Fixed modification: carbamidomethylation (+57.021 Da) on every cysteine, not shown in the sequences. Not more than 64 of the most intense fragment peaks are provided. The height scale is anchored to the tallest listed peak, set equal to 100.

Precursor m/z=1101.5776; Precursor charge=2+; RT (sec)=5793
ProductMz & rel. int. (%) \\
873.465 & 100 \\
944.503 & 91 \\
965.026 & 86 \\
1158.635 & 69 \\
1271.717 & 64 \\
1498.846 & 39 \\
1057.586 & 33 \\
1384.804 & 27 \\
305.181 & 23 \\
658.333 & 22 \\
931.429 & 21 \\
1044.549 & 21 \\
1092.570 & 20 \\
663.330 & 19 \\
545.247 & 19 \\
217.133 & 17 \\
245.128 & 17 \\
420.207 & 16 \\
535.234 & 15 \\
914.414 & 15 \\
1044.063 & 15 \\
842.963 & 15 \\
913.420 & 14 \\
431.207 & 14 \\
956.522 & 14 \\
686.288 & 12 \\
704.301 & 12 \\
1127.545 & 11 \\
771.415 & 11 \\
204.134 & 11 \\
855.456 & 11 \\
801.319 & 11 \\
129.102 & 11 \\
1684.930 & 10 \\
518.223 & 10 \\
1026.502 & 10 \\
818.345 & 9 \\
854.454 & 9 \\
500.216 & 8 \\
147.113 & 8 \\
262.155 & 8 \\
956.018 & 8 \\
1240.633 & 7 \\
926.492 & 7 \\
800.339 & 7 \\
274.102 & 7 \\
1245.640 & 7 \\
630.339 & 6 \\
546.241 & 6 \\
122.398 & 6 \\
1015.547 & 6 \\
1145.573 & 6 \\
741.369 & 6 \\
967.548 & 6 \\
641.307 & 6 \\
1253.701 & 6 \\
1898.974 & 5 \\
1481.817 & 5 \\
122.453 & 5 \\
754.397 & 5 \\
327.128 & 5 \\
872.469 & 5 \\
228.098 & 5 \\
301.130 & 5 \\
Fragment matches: [(147.113, "y1+"), (204.134, "y2+"), (305.181, "y3+"), (420.207, "y4+"), (535.234, "y5+"), (663.330, "y6+"), (873.465, "y8+"), (944.503, "y9+"), (1057.586, "y10+"), (1158.635, "y11+"), (1271.717, "y12+"), (1384.804, "y13+"), (1498.846, "y14+"), (1684.930, "y15+"), (842.963, "y15++"), (965.026, "y17++"), (1015.547, "y18++"), (1044.063, "y19++"), (274.102, "b3+"), (518.223, "b5+"), (704.301, "b6+"), (818.345, "b7+"), (931.429, "b8+"), (129.102, "y1-H2O+"), (855.456, "y8-H2O+"), (926.492, "y9-H2O+"), (1253.701, "y12-H2O+"), (1481.817, "y14-NH3+"), (956.018, "y17-H2O++"), (500.216, "b5-H2O+"), (686.288, "b6-H2O+"), (800.339, "b7-H2O+"), (801.319, "b7-NH3+"), (913.420, "b8-H2O+"), (1026.502, "b9-H2O+"), (1127.545, "b10-H2O+"), (1240.633, "b11-H2O+"), (1092.570, "p-H2O++"), (217.133, "int. PF-CO"), (245.128, "int. PF"), (301.130, "int. WN"), (431.207, "int. PFW"), (545.247, "int. PFWN"), (658.333, "int. PFWNL"), (771.415, "int. PFWNLL"), (956.522, "y17-H2O++ iso1")]
What it could be:
#1 DGTPFWNLLTIAPIKDDTGK 0.99
PTMs: none; Formula: C101H156N24O31; Intensity explained: 88%; Cleavages seen: 17 of 19; Protein: non-specific serine/threonine protein kinase (AXG93_2587s1380, A0A176WSA1); Taxon: Marchantia polymorpha; Stretches of unproven order: P4-F5, P13-I14

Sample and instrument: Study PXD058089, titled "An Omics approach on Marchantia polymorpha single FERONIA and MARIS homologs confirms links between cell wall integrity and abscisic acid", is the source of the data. Origin (species): Marchantia polymorpha. Recorded for this sample: run type: fraction series; material: thallus with rhizoids; pooled conditions: Tak-1, Tak-2, Mpfer-1, Mpmri-1; extract: strong cation exchange fractionation; fraction: SCX fraction 8. Digestion protease: trypsin. Instrument used: Q Exactive Plus. Fragmentation used: HCD.